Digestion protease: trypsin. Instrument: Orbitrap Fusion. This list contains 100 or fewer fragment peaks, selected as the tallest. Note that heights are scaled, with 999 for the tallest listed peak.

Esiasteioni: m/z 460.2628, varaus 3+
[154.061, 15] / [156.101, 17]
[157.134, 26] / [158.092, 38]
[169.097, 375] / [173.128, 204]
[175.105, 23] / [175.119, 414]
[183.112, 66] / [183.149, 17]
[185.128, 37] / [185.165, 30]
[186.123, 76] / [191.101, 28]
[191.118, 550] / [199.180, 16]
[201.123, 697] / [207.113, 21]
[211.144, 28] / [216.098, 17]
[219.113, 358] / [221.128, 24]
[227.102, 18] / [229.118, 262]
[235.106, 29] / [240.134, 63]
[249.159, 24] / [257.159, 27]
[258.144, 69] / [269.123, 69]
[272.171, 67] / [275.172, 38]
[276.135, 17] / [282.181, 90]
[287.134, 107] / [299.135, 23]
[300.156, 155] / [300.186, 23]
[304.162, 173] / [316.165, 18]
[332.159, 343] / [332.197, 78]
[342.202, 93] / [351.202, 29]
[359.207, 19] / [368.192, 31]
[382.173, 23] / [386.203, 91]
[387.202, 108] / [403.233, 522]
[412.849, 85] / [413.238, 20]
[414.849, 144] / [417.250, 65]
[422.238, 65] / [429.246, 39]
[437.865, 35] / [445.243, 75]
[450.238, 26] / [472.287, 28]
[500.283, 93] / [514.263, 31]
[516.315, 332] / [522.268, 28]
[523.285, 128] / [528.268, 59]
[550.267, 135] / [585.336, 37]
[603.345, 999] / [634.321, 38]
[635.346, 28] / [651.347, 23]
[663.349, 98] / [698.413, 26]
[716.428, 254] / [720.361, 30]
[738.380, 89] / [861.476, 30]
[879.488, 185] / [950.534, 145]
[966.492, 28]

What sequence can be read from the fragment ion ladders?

Precursor m/z = 460.2628, charge = 3+, neutral mass = 1377.767 Da.

y series (read from the C-terminus; start 19.018, water plus a proton):
y1 175.119: +156.101 = R
y2 304.162: +129.043 = E
y3 403.233: +99.071 = V
y4 516.315: +113.082 = L/I
y5 603.345: +87.030 = S
y6 716.428: +113.083 = L/I
y7 879.488: +163.060 = Y
y8 950.534: +71.046 = A
Interval from the last y ion to the full peptide (MH+): 428.24 = a gap, not read here

b series, read from the N-terminus, starting from a proton (1.007):
b2 219.113: +218.106 = a gap, perhaps A + F
b3 332.197: +113.084 = L/I
b4 429.246: +97.049 = P
b5 500.283: +71.037 = A
b6 663.349: +163.066 = Y

That gives [218.106 Da]LPAYLSLVER; these steps do not settle the rest. I and L are not distinguished.

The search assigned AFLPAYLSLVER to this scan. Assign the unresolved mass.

- AF: calculated 218.106, observed 218.106
Its calculated mass is 1377.766 Da, and the precursor gives 1377.767.

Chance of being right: 99%
Ions assigned:
* 175.12 = y1
* 304.16 = y2
* 403.23 = y3
* 516.32 = y4
* 603.35 = y5
* 716.43 = y6
* 879.49 = y7
* 950.53 = y8
* 219.11 = b2
* 332.20 = b3
* 429.25 = b4
* 500.28 = b5
* 663.35 = b6
* 158.09 = y1-17
* 287.13 = y2-17
* 386.20 = y3-17
* 585.34 = y5-18
* 698.41 = y6-18
* 861.48 = y7-18
* 191.12 = a2
* 169.10 = PA internal
* 173.13 = LS-28 internal
* 183.11 = LS-18 internal
* 183.15 = LP-28 internal
* 201.12 = LS internal
* 207.11 = AY-28 internal
* 211.14 = LP internal
* 229.12 = VE internal
* 235.11 = AY internal
* 282.18 = LPA internal
* 332.16 = PAY internal
* 342.20 = LVE internal
* 445.24 = LPAY internal